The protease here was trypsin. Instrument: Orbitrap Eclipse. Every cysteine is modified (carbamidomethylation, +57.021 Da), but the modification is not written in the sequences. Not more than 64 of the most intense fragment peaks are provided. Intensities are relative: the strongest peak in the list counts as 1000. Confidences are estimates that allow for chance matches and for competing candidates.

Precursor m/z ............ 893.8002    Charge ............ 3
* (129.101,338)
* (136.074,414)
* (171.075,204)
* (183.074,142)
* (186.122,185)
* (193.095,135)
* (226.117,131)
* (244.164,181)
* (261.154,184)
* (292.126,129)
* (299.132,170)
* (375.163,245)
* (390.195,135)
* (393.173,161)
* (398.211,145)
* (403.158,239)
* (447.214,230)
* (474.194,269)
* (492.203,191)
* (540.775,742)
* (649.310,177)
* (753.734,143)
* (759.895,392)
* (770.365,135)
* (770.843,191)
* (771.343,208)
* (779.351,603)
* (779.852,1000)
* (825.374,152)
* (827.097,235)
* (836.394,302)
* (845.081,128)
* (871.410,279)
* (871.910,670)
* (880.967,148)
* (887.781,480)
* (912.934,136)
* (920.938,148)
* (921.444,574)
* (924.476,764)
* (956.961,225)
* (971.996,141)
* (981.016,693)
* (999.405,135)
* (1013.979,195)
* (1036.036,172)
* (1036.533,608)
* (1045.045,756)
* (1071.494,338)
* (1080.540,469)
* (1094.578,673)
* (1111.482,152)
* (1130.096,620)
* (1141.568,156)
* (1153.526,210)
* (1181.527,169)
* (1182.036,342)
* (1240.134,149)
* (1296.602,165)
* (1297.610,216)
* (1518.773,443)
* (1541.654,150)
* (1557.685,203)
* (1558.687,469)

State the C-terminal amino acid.
Lysine, written K.

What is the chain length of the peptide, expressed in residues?
Peptide length = 24 residues.

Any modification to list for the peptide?
None to report.

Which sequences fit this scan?
EAGYAVQLSNKPLLDVRPSNEHNK - 99%

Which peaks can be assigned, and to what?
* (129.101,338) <y1-H2O>
* (136.074,414) <imm. Y>
* (171.075,204) <unassigned>
* (183.074,142) <b2-H2O>
* (186.122,185) <unassigned>
* (193.095,135) <unassigned>
* (226.117,131) <unassigned>
* (244.164,181) <unassigned>
* (261.154,184) <y2>
* (292.126,129) <int. AGY>
* (299.132,170) <int. PSN>
* (375.163,245) <unassigned>
* (390.195,135) <unassigned>
* (393.173,161) <unassigned>
* (398.211,145) <y3>
* (403.158,239) <b4-H2O>
* (447.214,230) <unassigned>
* (474.194,269) <b5-H2O>
* (492.203,191) <b5>
* (540.775,742) <y9^2+>
* (649.310,177) <unassigned>
* (753.734,143) <unassigned>
* (759.895,392) <y13^2+>
* (770.365,135) <unassigned>
* (770.843,191) <unassigned>
* (771.343,208) <unassigned>
* (779.351,603) <unassigned>
* (779.852,1000) <unassigned>
* (825.374,152) <y7>
* (827.097,235) <y22^3+>
* (836.394,302) <unassigned>
* (845.081,128) <unassigned>
* (871.410,279) <unassigned>
* (871.910,670) <unassigned>
* (880.967,148) <y15^2+>
* (887.781,480) <parent-H2O^3+>
* (912.934,136) <unassigned>
* (920.938,148) <unassigned>
* (921.444,574) <unassigned>
* (924.476,764) <y16^2+>
* (956.961,225) <unassigned>
* (971.996,141) <unassigned>
* (981.016,693) <y17^2+>
* (999.405,135) <unassigned>
* (1013.979,195) <unassigned>
* (1036.036,172) <y18-H2O^2+>
* (1036.533,608) <y18-NH3^2+>
* (1045.045,756) <y18^2+>
* (1071.494,338) <unassigned>
* (1080.540,469) <y9>
* (1094.578,673) <y19^2+>
* (1111.482,152) <unassigned>
* (1130.096,620) <y20^2+>
* (1141.568,156) <b21^2+>
* (1153.526,210) <unassigned>
* (1181.527,169) <unassigned>
* (1182.036,342) <unassigned>
* (1240.134,149) <y22^2+>
* (1296.602,165) <unassigned>
* (1297.610,216) <unassigned>
* (1518.773,443) <y13>
* (1541.654,150) <unassigned>
* (1557.685,203) <unassigned>
* (1558.687,469) <unassigned>